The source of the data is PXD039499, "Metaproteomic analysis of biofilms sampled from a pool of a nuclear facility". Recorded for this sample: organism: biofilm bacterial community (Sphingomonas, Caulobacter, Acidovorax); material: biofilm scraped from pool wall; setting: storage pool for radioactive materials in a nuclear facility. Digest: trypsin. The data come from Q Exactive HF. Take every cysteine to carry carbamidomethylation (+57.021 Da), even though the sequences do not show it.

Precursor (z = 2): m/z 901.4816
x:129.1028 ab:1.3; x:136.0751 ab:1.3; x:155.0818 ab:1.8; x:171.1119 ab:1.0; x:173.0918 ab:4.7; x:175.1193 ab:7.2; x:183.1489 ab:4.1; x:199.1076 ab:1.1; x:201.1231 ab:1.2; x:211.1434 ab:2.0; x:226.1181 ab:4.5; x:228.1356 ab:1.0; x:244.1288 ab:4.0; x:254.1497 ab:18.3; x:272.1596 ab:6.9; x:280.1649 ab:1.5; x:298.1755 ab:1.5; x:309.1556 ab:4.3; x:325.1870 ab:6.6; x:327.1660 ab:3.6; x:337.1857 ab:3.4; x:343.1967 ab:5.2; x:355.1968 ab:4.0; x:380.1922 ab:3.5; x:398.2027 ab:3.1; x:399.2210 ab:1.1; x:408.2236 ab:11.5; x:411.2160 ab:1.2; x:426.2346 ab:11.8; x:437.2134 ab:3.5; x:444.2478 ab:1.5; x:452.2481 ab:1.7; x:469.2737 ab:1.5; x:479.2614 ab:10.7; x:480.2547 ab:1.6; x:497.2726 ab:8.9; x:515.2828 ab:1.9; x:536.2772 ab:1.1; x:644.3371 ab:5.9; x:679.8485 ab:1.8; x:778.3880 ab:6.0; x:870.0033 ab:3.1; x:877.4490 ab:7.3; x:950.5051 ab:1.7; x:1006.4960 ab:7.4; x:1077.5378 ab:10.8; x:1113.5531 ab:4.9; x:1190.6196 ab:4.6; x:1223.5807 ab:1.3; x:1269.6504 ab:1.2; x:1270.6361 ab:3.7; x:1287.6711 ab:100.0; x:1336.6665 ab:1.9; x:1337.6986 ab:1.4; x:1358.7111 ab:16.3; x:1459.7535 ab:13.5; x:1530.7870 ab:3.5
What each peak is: 175.1193 is y1 | 437.2134 is y3 | 536.2772 is y4 | 778.3880 is y6 | 877.4490 is y7 | 1006.4960 is y8 | 1077.5378 is y9 | 1190.6196 is y10 | 1287.6711 is y11 | 644.3371 is y11++ | 1358.7111 is y12 | 679.8485 is y12++ | 1459.7535 is y13 | 1530.7870 is y14 | 173.0918 is b2 | 272.1596 is b3 | 343.1967 is b4 | 444.2478 is b5 | 515.2828 is b6 | 1269.6504 is y11-H2O | 1270.6361 is y11-NH3 | 155.0818 is b2-H2O | 254.1497 is b3-H2O | 325.1870 is b4-H2O | 426.2346 is b5-H2O | 497.2726 is b6-H2O | 171.1119 is int VA | 183.1489 is int PL-CO | 201.1231 is int TV | 211.1434 is int PL | 226.1181 is int ATA-H2O | 228.1356 is int QV | 244.1288 is int ATA
Potential peptides:
#1 ATVATAPLAEVNQVFDR	90%
Mods: none
Molecular formula: C79H128N22O26
Theoretical neutral mass: 1800.9370 Da
Cleavages seen: 13 of 16
Measured neutral mass: 1800.949 Da
Order not shown by the fragments: A1-T2, N12-Q13, F15-D16